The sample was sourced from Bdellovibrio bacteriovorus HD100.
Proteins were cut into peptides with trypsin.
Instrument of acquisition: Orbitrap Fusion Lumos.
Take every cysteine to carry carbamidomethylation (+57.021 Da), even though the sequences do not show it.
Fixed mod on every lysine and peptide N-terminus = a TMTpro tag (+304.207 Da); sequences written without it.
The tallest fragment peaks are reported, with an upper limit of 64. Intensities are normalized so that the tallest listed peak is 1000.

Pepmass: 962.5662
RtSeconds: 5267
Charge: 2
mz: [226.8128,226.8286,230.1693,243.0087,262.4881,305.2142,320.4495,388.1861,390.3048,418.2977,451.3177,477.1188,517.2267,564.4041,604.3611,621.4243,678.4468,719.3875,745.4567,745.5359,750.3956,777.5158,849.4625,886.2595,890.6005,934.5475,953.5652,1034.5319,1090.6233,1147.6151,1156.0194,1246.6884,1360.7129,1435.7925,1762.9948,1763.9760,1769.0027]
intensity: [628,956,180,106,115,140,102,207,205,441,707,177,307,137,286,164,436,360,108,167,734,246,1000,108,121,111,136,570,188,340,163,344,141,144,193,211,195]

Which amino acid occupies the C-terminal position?
Lysine, written K.

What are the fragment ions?
y_1 (451.3177), y_2 (564.4041), y_3 (621.4243), y_4 (678.4468), y_5 (777.5158), y_6 (890.6005), y_11 (1435.7925), b_1 (418.2977), b_3 (604.3611), b_4 (719.3875), b_7 (1034.5319), b_8 (1147.6151), b_9 (1246.6884), a_1 (390.3048), prec-H2O²⁺ (953.5652), intact tag (305.2142)

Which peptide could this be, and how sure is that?
IADDLSDIVGGIK
How sure: confident, 99%

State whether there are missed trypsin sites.
No site was missed.

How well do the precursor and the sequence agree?
m/z (calc) = 962.5660; error = +0.2 ppm.

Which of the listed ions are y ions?
y1, y2, y3, y4, y5, y6 and y11.

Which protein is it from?
Orotidine 5'-phosphate decarboxylase (pyrF, Q6MIZ8), residues 29 to 41.